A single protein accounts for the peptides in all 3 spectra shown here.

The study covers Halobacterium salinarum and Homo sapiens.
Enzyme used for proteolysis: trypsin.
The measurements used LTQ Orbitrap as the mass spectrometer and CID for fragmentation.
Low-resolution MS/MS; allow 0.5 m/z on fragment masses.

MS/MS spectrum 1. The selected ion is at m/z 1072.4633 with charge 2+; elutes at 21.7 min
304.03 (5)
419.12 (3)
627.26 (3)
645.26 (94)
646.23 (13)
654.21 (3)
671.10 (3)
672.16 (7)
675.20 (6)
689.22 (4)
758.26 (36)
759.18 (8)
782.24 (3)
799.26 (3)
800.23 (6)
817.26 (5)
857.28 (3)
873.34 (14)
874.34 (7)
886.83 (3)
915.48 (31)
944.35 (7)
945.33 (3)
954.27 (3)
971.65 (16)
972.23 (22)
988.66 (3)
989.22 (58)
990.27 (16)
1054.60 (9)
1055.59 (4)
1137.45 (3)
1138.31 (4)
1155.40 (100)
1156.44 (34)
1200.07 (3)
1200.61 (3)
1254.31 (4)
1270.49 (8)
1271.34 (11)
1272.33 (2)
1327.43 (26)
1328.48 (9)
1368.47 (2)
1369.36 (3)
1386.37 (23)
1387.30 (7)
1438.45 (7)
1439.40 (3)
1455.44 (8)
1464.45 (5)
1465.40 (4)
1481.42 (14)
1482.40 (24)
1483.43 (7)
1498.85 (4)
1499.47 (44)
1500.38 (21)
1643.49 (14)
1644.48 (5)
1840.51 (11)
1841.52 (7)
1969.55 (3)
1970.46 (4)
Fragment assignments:
304.03  y2 +ER
419.12  y3 +D
645.26  y5 +PE
758.26  y6 +L
873.34  y7 +D
944.35  y8 +A
1155.40  y10 +PN
1270.49  y11 +D
1327.43  y12 +G
1455.44  y13 +Q
1643.49  y15 +GM
886.83  y16²⁺ +E
915.48  y17²⁺ +G
971.65  y18²⁺ +I
689.22  b7
817.26  b8 +Q
989.22  b10 +GD
1271.34  b13 +PNA
1386.37  b14 +D
1499.47  b15 +L
1840.51  b18 +PED
1969.55  b19 +E
1137.45  y10-H2O
1138.31  y10-NH3
1438.45  y13-NH3
671.10  b7-H2O
672.16  b7-NH3
799.26  b8-H2O
800.23  b8-NH3
857.28  b9-NH3
972.23  b10-NH3
1254.31  b13-NH3
1368.47  b14-H2O
1369.36  b14-NH3
1481.42  b15-H2O
1482.40  b15-NH3
646.23  y5 iso1
759.18  y6 iso1
945.33  y8 iso1
990.27  b10 iso1
1156.44  y10 iso1
1272.33  b13 iso1
1328.48  y12 iso1
1387.30  b14 iso1
1439.40  y13-NH3 iso1
1483.43  b15-NH3 iso1
1500.38  b15 iso1
1644.48  y15 iso1
1841.52  b18 iso1
1970.46  b19 iso1
Peptide: SNIGEGMQGDPNADLPEDER - high, 99%

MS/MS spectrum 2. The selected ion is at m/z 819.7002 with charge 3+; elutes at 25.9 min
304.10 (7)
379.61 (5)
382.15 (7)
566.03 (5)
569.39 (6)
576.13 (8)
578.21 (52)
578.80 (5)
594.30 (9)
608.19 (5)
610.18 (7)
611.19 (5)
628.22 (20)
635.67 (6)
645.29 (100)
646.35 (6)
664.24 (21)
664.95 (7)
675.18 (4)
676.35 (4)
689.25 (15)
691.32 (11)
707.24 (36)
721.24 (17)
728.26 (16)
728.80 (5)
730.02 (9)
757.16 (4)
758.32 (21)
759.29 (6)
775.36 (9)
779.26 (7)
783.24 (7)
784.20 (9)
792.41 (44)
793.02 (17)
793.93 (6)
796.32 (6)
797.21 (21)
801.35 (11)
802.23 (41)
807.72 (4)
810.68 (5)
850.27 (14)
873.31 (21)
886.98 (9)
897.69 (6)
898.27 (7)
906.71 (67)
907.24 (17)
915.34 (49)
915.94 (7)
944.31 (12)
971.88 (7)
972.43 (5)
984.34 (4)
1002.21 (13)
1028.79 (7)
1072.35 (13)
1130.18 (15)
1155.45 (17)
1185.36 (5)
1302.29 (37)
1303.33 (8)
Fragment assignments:
304.10  y2 +ER
645.29  y5 +PED
758.32  y6 +L
379.61  y6²⁺
873.31  y7 +D
944.31  y8 +A
1155.45  y10 +PN
578.21  y10²⁺
635.67  y11²⁺ +D
664.24  y12²⁺ +G
728.26  y13²⁺ +Q
886.98  y16²⁺ +EGM
915.34  y17²⁺ +G
971.88  y18²⁺ +I
1028.79  y19²⁺ +N
1072.35  y20²⁺ +S
628.22  b6
1002.21  b10
1130.18  b11 +Q
594.30  b12²⁺ +G
1302.29  b13 +D
757.16  b15²⁺ +PN
792.41  b16²⁺ +A
850.27  b17²⁺ +D
906.71  b18²⁺ +L
610.18  b6-H2O
796.32  b8-H2O
797.21  b8-NH3
984.34  b10-H2O
691.32  b14-H2O²⁺
646.35  y5 iso1
759.29  y6 iso1
1303.33  b13 iso1
Peptide: EIASNIGEGMQGDPNADLPEDER - high, 99%

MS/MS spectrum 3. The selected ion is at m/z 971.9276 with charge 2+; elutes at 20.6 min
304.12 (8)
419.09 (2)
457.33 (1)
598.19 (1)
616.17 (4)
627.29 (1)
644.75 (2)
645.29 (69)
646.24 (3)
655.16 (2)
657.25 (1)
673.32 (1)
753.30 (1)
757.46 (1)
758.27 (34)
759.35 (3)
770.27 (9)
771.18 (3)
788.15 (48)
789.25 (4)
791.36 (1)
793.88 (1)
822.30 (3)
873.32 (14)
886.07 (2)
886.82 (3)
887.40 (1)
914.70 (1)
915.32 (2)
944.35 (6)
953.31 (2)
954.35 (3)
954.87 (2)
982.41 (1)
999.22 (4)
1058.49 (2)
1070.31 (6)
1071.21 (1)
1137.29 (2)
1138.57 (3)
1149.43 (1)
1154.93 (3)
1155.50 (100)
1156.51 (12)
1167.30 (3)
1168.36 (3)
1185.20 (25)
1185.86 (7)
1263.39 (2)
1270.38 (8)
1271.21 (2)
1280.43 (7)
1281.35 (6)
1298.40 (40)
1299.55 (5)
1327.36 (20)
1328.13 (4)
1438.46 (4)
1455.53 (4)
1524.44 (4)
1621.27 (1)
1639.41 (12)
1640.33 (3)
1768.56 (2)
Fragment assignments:
304.12  y2 +ER
419.09  y3 +D
645.29  y5 +PE
758.27  y6 +L
873.32  y7 +D
944.35  y8 +A
1155.50  y10 +PN
1327.36  y12 +GD
1455.53  y13 +Q
822.30  y15²⁺ +GM
886.82  y16²⁺ +E
915.32  y17²⁺ +G
616.17  b6
788.15  b8 +GD
999.22  b10 +PN
1070.31  b11 +A
1185.20  b12 +D
1298.40  b13 +L
1524.44  b15 +PE
1639.41  b16 +D
1768.56  b17 +E
1137.29  y10-H2O
1138.57  y10-NH3
1438.46  y13-NH3
598.19  b6-H2O
770.27  b8-H2O
1167.30  b12-H2O
1280.43  b13-H2O
646.24  y5 iso1
759.35  y6 iso1
789.25  b8 iso1
1071.21  b11 iso1
1156.51  y10 iso1
1299.55  b13 iso1
1640.33  b16 iso1
Peptide: IGEGMQGDPNADLPEDER - high, 99%

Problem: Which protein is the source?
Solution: Pyridoxal 5'-phosphate synthase subunit PdxS (pdxS, Q9HP57, Halobacterium salinarum).

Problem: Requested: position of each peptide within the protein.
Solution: EIASNIGEGMQGDPNADLPEDER (274-296), SNIGEGMQGDPNADLPEDER (277-296), IGEGMQGDPNADLPEDER (279-296).

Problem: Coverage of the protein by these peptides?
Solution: The peptides cover 23 of the 302 residues, i.e. 8%.